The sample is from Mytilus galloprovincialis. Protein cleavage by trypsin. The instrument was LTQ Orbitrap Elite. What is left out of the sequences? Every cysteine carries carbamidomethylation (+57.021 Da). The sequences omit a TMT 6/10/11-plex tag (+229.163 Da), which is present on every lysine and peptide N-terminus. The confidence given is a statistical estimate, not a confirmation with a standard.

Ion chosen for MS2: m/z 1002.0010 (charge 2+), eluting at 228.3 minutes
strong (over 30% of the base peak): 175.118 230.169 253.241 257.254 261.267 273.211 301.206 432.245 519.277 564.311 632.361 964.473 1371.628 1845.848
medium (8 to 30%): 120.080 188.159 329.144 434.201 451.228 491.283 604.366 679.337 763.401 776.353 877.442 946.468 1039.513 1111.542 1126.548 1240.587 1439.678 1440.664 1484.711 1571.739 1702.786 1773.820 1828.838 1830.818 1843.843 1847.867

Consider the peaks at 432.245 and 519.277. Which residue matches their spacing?
Gap of 87.032 observed, consistent with residue mass 87.032 for serine (S).

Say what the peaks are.
175.118: y1, 451.228: y3, 564.311: y4, 679.337: y5, 1039.513: y8, 1126.548: y9, 1240.587: y10, 1371.628: y11, 1484.711: y12, 1571.739: y13, 1702.786: y14, 301.206: b1, 432.245: b2, 519.277: b3, 632.361: b4, 763.401: b5, 877.442: b6, 964.473: b7, 1111.542: b8, 1439.678: b11, 434.201: y3-NH3, 776.353: y6-NH3, 946.468: b7-H2O, 273.211: a1, 491.283: a3, 604.366: a4, 329.144: int. VND, 120.080: imm(F), 230.169: intact tag

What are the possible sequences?
AMSIMNSFVNDIFER
Certainty: very strong

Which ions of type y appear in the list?
y1, y3, y4, y5, y8, y9, y10, y11, y12, y13 and y14.